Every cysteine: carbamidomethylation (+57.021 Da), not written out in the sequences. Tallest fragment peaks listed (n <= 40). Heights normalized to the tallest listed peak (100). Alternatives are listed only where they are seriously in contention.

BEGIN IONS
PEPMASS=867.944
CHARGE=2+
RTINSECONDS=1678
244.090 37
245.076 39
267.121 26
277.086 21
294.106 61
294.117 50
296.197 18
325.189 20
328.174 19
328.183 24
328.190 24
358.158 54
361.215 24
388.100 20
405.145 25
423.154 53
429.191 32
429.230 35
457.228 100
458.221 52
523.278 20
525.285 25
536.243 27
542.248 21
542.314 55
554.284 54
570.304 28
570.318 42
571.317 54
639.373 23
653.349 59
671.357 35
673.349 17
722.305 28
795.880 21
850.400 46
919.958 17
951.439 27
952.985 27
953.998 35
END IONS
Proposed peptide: VLDELTLTKADLEM[Oxidation]Q
Match probability: 99%
Calculated mass: 1733.8757 Da
Share of listed intensity explained: 38%
Bond coverage: 10 of 14
Neutral mass: 1733.873 Da
Order taken from the database: V1-D3, A10-D11, M14-Q15
Labelled peaks: 457.228 -> b(4), 653.349 -> b(6)-18, 423.154 -> y(3), 294.117 -> y(2), 850.400 -> y(7), 570.318 -> b(5), 671.357 -> b(6), 722.305 -> y(6), 536.243 -> y(4), 951.439 -> y(8), 405.145 -> y(3)-18, 328.183 -> b(3), 277.086 -> y(2)-17

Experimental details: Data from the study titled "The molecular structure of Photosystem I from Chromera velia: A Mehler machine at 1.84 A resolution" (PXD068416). Sample organism: Chromera velia. Experimental condition: extract: in-gel tryptic digest. The sample was digested using trypsin. Instrument | timsTOF SCP.